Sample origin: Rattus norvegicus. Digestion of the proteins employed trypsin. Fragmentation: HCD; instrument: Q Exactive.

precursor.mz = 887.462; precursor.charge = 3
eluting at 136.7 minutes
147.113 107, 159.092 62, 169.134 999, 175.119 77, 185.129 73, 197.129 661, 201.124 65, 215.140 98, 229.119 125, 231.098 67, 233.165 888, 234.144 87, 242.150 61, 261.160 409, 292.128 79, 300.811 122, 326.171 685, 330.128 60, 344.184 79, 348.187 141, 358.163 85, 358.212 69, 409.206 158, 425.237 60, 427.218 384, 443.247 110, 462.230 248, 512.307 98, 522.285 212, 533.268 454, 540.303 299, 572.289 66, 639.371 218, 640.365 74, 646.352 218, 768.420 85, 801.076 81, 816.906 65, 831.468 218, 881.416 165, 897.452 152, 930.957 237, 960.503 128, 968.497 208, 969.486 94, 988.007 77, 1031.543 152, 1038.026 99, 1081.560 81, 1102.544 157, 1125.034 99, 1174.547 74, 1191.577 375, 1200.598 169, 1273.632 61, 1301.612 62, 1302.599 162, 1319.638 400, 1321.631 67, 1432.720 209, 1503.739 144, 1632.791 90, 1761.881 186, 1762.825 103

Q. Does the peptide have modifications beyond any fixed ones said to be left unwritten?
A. Yes. To report: carbamidomethylation on C14 and carbamidomethylation on K17.

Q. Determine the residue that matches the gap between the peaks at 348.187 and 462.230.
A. Gap of 114.043 observed, consistent with residue mass 114.043 for asparagine (N).

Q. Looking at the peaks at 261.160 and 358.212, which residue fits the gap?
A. Here the gap is 97.052, a match for proline (P) with its residue mass of 97.053.

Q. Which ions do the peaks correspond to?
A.
y1 147.11
int. PV-CO 169.13
int. AI 185.13
int. PV 197.13
int. VE-CO 201.12
int. TL 215.14
int. VE 229.12
int. ET 231.10
a2 233.17
y2 234.14
int. IQ 242.15
b2 261.16
int. PVE 326.17
int. EEA 330.13
int. ETL 344.18
y3 348.19
int. VEE 358.16
b3 358.21
int. PVET 427.22
int. VETL 443.25
y4 462.23
y5 533.27
int. PVETL 540.30
int. PVETLV 639.37
y6 646.35
y14++ 816.91
y7 831.47
y15++ 881.42
y16++ 930.96
y8 960.50
y9 1031.54
y18++ 1038.03
y19++ 1102.54
y10-NH3 1174.55
y10 1191.58
y21++ 1200.60
y11-H2O 1301.61
y11-NH3 1302.60
y11 1319.64
y12 1432.72
y14 1632.79

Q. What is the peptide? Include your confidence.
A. IFPVETLVEEAIQC[+57.0215]AEK[+57.0215]IANNSK [90%]

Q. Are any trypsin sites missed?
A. There are none.

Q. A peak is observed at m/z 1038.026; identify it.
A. The peak at m/z 1038.026 comes from y18++, that is, the last 18 residues (TLVEEAIQCAEKIANNSK), charge 2+.

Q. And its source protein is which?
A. Enoyl-CoA hydratase, mitochondrial (Echs1, P14604), residues 212 to 234.